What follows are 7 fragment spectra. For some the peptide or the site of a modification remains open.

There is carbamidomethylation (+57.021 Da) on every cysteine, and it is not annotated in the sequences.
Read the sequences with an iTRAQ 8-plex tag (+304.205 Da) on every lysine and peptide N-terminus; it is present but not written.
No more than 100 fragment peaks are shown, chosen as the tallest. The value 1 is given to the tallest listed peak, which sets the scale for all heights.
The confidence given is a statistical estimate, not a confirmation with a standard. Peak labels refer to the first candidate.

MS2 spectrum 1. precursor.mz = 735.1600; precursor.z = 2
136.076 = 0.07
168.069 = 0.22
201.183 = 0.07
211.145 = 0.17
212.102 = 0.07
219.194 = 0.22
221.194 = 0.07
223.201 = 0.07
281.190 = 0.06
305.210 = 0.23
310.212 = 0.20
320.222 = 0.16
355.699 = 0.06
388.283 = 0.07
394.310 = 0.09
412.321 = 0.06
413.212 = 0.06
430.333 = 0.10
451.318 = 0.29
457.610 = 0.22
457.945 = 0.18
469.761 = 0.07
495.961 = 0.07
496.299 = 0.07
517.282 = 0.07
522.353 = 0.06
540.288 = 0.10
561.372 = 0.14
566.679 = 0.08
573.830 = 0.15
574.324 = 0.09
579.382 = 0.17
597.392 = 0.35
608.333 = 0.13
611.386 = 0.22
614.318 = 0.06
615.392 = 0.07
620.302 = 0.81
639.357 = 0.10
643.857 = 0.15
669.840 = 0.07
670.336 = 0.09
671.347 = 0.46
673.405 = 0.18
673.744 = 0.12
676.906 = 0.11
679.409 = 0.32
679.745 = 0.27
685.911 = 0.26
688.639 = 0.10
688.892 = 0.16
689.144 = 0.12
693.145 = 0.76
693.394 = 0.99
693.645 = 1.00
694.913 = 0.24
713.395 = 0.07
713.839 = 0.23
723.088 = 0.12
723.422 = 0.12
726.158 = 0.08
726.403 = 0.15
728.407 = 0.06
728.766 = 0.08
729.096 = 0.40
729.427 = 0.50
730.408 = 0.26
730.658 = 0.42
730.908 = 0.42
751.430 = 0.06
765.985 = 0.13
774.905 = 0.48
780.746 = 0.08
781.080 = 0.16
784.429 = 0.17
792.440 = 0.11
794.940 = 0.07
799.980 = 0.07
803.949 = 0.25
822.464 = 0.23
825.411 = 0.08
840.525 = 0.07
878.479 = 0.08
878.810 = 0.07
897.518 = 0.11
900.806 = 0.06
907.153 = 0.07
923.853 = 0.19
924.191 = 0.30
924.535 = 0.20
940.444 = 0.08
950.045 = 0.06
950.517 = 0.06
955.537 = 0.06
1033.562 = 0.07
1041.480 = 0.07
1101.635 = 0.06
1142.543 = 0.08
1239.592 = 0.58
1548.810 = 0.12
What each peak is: none made
Candidates: unidentified
Measured neutral mass: 1468.305 Da

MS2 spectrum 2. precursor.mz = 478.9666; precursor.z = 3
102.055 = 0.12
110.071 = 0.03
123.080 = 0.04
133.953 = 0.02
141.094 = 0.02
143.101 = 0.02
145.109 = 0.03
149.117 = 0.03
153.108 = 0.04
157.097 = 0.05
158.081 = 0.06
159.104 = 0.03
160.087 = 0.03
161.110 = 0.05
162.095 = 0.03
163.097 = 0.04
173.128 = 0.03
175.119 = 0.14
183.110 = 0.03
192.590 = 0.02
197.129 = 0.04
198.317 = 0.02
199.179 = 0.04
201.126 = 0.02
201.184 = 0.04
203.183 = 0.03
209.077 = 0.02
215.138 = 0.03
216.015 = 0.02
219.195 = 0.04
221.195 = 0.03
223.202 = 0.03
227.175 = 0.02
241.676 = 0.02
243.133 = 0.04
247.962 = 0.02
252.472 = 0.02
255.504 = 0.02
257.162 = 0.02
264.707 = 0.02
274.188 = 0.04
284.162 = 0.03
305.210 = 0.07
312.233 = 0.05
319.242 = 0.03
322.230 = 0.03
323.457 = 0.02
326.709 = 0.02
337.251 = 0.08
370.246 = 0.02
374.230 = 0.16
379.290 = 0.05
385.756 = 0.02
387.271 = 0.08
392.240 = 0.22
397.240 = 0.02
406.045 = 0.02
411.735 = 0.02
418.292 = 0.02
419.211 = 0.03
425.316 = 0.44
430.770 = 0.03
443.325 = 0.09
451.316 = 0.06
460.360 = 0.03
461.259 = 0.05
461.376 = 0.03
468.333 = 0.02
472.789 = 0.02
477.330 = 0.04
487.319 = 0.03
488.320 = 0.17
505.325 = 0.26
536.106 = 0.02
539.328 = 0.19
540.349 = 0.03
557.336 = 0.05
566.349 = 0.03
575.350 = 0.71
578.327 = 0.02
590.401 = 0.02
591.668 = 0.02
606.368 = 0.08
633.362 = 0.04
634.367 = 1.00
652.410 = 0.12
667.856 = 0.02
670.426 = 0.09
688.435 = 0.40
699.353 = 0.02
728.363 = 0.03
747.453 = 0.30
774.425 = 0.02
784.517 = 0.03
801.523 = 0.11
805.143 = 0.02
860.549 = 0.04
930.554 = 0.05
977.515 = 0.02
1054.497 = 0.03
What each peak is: none made
Candidates: no confident match
Measured neutral mass: 1433.878 Da

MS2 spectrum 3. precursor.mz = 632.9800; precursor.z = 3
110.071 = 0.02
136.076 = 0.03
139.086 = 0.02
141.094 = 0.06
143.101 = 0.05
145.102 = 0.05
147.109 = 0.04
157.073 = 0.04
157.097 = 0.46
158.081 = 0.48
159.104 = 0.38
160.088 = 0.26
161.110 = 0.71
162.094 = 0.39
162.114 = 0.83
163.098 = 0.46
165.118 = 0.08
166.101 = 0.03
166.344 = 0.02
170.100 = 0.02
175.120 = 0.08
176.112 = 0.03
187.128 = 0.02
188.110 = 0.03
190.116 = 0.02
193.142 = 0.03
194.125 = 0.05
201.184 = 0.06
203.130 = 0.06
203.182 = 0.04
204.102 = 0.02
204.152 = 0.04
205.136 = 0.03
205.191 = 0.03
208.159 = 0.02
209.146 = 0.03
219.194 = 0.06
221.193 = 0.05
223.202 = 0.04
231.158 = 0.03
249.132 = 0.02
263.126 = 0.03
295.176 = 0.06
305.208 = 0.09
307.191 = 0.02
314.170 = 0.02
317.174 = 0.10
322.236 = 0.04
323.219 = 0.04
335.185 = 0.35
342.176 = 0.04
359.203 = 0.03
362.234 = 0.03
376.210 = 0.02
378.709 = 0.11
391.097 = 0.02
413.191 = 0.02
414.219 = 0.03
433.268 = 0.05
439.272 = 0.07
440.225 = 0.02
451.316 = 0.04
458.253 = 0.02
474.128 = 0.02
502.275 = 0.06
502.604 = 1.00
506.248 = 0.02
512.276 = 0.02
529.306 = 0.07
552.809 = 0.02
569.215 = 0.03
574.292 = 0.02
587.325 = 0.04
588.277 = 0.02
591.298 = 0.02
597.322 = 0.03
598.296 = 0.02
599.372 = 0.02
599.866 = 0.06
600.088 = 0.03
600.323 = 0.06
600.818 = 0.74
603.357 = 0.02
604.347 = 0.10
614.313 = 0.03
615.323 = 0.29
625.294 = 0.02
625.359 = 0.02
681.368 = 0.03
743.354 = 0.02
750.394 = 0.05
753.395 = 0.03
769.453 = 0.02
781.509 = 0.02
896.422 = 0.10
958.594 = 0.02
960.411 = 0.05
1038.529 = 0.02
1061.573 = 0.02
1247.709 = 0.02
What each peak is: none made
Candidates: not identified
Measured neutral mass: 1895.918 Da

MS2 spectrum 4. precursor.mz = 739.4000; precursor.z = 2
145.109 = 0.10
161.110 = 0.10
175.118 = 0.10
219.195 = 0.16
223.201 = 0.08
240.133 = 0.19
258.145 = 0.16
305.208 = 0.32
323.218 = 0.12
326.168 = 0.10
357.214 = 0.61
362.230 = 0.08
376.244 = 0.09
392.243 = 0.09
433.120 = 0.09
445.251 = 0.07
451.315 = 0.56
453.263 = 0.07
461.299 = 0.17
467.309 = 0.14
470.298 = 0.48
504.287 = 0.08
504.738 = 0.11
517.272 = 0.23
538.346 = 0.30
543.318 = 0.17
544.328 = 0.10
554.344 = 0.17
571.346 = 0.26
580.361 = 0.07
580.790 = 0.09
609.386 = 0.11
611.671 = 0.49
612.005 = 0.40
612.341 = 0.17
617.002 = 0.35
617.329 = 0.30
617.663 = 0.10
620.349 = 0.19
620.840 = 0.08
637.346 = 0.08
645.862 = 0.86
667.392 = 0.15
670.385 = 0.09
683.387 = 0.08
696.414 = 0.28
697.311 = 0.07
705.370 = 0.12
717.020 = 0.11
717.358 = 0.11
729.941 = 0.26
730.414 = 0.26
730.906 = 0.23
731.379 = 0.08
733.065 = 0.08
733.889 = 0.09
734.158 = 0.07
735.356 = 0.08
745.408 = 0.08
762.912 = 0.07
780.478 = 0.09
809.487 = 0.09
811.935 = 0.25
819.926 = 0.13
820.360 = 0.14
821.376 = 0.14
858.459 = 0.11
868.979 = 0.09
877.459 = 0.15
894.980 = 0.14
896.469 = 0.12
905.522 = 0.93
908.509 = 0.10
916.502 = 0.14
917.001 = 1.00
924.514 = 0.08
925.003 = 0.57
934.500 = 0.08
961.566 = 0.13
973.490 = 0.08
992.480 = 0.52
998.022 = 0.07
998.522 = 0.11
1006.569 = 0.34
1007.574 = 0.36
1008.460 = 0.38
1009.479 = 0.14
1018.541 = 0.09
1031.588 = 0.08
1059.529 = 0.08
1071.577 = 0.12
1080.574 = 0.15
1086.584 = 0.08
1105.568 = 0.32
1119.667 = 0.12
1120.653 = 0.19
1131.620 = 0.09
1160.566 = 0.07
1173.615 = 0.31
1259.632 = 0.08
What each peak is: none made
Candidates: unknown
Measured neutral mass: 1476.785 Da

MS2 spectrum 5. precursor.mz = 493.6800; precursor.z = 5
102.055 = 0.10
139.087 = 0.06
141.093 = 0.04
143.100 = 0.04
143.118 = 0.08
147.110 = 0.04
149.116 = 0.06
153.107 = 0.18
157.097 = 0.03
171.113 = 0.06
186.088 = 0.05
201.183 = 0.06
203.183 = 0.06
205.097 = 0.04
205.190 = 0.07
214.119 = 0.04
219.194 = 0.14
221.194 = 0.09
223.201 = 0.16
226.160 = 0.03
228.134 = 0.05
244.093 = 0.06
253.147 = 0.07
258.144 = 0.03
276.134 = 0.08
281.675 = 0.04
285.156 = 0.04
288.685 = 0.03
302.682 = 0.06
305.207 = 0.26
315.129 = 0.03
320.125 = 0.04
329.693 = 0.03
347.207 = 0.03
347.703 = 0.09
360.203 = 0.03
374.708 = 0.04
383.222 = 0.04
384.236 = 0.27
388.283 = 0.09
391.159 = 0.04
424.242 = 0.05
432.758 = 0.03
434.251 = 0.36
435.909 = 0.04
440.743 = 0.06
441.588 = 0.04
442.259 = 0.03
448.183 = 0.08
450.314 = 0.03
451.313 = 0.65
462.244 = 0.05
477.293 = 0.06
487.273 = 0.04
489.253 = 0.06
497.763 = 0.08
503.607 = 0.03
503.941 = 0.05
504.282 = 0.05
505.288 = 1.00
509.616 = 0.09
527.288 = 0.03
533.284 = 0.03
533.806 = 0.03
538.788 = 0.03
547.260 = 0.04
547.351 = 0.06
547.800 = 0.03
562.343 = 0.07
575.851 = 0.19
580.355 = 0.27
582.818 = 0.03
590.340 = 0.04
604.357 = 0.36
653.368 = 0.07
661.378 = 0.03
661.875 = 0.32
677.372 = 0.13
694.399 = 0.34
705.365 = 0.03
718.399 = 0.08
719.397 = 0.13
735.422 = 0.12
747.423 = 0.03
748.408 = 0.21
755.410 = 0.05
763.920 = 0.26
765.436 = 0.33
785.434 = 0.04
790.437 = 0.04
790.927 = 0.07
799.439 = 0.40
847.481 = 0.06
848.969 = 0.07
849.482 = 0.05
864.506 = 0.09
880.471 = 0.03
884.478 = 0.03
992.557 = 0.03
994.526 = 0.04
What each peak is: y1 (451.31); y1++ (226.16); y2 (580.36); b1 (434.25); b3 (604.36); b4 (718.40); b5++ (575.85); y2-H2O (562.34); y2-H2O++ (281.68); y3-H2O (677.37); imm. E (102.06); intact tag (305.21)
Candidates:
  ELGNKLYVEDDEK [75%]
Measured neutral mass: 2463.364 Da

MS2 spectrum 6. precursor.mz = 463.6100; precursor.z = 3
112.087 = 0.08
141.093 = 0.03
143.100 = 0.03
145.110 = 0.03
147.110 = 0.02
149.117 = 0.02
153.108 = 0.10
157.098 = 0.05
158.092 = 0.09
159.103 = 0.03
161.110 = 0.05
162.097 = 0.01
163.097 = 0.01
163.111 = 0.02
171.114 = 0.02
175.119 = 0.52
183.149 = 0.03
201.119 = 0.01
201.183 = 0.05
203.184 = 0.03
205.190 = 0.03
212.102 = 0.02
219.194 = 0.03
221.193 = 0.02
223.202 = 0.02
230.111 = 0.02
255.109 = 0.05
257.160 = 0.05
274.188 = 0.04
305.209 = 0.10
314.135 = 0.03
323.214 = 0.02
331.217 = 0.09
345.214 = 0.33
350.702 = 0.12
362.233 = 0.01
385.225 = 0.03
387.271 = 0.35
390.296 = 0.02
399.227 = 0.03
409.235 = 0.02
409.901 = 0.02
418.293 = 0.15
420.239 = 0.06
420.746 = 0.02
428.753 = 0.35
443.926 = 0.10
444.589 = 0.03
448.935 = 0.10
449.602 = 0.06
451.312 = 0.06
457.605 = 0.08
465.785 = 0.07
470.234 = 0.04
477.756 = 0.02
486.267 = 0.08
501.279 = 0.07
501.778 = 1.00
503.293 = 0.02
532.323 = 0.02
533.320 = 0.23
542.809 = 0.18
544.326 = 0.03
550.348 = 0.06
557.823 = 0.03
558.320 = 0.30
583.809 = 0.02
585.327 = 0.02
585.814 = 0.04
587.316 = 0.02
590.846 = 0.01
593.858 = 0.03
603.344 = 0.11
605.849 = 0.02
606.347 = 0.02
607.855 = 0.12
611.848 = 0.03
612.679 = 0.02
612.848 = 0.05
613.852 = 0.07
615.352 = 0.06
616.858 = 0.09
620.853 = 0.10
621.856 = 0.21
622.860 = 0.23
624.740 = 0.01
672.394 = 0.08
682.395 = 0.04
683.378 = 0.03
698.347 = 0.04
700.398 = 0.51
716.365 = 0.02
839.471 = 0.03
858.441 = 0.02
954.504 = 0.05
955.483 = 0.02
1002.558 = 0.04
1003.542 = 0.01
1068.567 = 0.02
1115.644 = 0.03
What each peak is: y1 (175.12); y2 (274.19); y4 (486.27); y5 (587.32); y7 (858.44); b1 (418.29); b7 (1115.64); b7++ (558.32); b8++ (607.86); y1-NH3 (158.09); y2-NH3 (257.16); y8-NH3 (954.50); y8-NH3++ (477.76); b6-NH3++ (501.28); a1 (390.30); parent-H2O+++ (457.61); internal TDP (314.14); internal RTDP (470.23); imm. R-NH3 (112.09)
Candidates:
  LLDRTDPVR [65%]
Measured neutral mass: 1387.808 Da

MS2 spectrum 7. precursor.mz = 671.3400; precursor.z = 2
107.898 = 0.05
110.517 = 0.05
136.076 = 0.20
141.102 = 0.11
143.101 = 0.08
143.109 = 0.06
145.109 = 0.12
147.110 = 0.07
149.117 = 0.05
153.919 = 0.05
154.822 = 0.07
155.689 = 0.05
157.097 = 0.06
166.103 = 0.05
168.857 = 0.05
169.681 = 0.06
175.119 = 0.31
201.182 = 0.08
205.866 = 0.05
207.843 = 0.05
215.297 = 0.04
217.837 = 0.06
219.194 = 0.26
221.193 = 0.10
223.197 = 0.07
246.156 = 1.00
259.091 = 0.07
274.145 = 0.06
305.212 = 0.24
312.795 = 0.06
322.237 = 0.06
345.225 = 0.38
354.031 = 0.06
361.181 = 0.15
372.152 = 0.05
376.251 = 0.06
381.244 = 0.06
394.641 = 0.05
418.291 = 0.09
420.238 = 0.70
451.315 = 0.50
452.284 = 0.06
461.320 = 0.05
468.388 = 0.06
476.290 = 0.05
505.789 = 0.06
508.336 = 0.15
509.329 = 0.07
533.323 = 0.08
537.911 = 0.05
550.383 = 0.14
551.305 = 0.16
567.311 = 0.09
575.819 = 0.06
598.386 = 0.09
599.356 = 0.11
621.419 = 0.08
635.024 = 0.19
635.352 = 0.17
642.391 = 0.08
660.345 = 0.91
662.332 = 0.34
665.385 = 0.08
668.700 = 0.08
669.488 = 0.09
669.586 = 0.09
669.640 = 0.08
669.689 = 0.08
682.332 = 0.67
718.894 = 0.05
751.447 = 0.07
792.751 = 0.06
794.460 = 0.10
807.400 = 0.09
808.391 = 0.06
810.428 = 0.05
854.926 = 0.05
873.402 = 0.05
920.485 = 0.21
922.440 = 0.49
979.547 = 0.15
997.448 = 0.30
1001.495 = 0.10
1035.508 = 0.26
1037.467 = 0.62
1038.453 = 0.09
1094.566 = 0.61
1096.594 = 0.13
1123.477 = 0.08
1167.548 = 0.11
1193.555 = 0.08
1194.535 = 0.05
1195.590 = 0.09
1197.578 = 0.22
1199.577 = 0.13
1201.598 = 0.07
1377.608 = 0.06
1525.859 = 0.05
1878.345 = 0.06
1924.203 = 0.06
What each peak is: none made
Candidates: none found
Measured neutral mass: 1340.665 Da

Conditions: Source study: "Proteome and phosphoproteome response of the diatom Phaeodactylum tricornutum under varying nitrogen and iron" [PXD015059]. This one is from Phaeodactylum tricornutum. The peptides come from proteins digested with trypsin. Spectra from LTQ Orbitrap Velos.